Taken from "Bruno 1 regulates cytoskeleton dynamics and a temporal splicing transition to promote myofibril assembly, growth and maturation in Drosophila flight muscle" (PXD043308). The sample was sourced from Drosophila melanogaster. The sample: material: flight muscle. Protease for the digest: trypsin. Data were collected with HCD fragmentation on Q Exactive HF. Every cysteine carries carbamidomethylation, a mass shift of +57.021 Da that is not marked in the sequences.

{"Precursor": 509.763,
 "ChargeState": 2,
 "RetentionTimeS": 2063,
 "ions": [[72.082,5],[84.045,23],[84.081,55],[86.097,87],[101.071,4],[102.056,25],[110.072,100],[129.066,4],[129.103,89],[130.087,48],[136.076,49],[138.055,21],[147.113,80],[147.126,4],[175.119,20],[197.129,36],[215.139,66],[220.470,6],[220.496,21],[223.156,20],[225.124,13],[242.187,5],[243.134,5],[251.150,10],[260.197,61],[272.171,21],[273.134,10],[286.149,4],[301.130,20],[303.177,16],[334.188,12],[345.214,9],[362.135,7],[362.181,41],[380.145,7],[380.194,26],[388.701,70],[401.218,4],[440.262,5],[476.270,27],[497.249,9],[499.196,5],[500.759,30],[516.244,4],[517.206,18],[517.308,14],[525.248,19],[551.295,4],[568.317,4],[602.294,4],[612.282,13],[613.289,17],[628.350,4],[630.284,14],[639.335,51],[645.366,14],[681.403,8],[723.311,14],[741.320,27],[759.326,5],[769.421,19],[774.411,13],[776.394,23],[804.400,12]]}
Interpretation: ELHYSELK
Est. probability: 99%
PTMs: none | Elemental formula: C46H71N11O15 | Calculated mass: 1017.5131 Da | Matched intensity: 77% | Bonds covered: 6 of 7 | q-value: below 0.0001 | Observed mass: 1017.511 Da | Stretches of unproven order: E1-L2
Annotated peaks:
imm. E-H2O 84.045
imm. K-NH3 84.081
imm. L/I 86.097
a1 102.056
imm. H 110.072
y1-H2O 129.103
y1-NH3 130.087
imm. Y 136.076
y1 147.113
a2 215.139
int(LH-CO) 223.156
b2-H2O 225.124
y2-H2O 242.187
b2 243.134
int(LH) 251.150
y2 260.197
int(HY-CO) 273.134
int(HY) 301.130
int(YSE-H2O) 362.135
b3-H2O 362.181
int(YSE) 380.145
b3 380.194
y6++ 388.701
y4 476.270
prec-H2O++ 500.759
int(HYSE) 517.206
b4-H2O 525.248
a5 602.294
b5-H2O 612.282
b5 630.284
y5 639.335
b6-H2O 741.320
b6 759.326
y6 776.394